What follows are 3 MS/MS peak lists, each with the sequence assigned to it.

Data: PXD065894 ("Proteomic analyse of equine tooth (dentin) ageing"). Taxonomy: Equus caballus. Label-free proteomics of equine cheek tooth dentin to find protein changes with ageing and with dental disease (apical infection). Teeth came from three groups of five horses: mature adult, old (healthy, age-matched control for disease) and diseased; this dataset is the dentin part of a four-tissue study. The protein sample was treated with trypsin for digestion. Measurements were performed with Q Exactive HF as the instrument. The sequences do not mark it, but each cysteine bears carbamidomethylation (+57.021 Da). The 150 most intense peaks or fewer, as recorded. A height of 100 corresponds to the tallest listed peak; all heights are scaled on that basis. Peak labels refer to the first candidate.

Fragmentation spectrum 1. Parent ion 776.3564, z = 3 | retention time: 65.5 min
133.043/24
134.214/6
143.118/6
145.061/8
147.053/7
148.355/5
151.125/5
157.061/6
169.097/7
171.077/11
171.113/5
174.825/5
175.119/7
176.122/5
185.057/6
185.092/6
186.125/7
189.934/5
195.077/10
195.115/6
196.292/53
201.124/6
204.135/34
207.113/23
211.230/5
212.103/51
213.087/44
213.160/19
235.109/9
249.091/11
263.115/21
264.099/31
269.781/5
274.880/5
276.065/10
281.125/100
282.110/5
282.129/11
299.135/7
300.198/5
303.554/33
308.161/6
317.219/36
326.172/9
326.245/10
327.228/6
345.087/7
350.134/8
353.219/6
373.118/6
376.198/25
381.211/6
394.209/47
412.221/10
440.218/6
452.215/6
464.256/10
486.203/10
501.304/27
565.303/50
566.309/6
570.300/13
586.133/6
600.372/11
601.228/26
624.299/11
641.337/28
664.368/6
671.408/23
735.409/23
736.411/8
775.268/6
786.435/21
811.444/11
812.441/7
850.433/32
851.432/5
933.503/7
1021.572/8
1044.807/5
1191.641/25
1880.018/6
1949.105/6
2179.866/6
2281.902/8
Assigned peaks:
281.13	b3-H2O
212.10	b2
565.30	y5
394.21	b4-H2O
317.22	y3
204.14	y2
850.43	y8
501.30	y5-CH4SO
601.23	internal PDLCD
133.04	imm(C(cam))
735.41	y7
671.41	y7-CH4SO
786.44	y8-CH4SO
600.37	y6-CH4SO
282.13	b3-H2O M+1
624.30	b6
195.08	b2-NH3
486.20	internal PDLC
412.22	b4
464.26	y4
326.17	internal IPD
736.41	y7 M+1
350.13	internal SFD
299.14	b3
186.13	y2-H2O
933.50	y9-CH4SO
664.37	y6
566.31	y5 M+1
851.43	y8 M+1
282.11	b3-NH3
Sequence: NPSIPDLCDSGSSFDAVTM[+15.9949]LGK
Match confidence: very high, 99%
Calculated monoisotopic mass: 2326.0457 Da
Taxon: Equus caballus

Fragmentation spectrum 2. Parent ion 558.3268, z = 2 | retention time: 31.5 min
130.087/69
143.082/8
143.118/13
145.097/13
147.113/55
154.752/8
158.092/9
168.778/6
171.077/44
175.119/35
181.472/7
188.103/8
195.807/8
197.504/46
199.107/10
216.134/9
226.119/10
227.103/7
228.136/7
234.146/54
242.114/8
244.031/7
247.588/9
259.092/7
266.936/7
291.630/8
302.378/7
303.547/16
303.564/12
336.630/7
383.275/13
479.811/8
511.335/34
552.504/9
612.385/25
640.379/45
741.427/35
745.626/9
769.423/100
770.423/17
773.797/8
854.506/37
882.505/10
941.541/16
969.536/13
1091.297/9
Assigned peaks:
769.42	b6
130.09	y1-NH3
147.11	y1
234.15	y2
640.38	b5
854.51	a7
741.43	a6
511.34	b4
612.39	a5
770.42	b6 M+1
941.54	a8
383.28	b3
969.54	b8
882.51	b7
216.13	y2-H2O
259.09	internal EE
Sequence: RLIQEELSK
Match confidence: very high, 98%
Calculated monoisotopic mass: 1114.6346 Da
Taxon: Equus caballus

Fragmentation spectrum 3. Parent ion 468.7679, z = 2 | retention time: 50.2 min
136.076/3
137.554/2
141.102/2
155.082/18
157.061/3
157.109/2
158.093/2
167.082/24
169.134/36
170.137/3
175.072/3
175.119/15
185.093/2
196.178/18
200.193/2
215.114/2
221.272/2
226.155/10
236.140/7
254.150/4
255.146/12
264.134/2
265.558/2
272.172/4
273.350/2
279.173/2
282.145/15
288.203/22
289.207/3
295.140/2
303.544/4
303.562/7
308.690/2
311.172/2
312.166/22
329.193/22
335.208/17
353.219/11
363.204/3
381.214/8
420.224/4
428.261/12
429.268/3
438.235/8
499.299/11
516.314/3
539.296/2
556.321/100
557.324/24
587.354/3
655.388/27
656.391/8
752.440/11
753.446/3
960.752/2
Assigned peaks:
556.32	y6
169.13	a2
167.08	internal PS-H2O
557.32	y6 M+1
329.19	y3
312.17	y3-NH3
155.08	internal PG
175.12	y1
282.15	internal PSP
499.30	y5
353.22	a4
381.21	b4
438.24	b5
420.22	b5-H2O
170.14	a2 M+1
363.20	b4-H2O
158.09	y1-NH3
157.11	y1-H2O
185.09	internal PS
215.11	y2-NH3
539.30	y6-NH3
264.13	internal PSP-H2O
Sequence: VPSPGLGPGR
Match confidence: high, 85%
Alternatives: none of these [very low, 15%]
Calculated monoisotopic mass: 935.5189 Da
Taxon: Equus caballus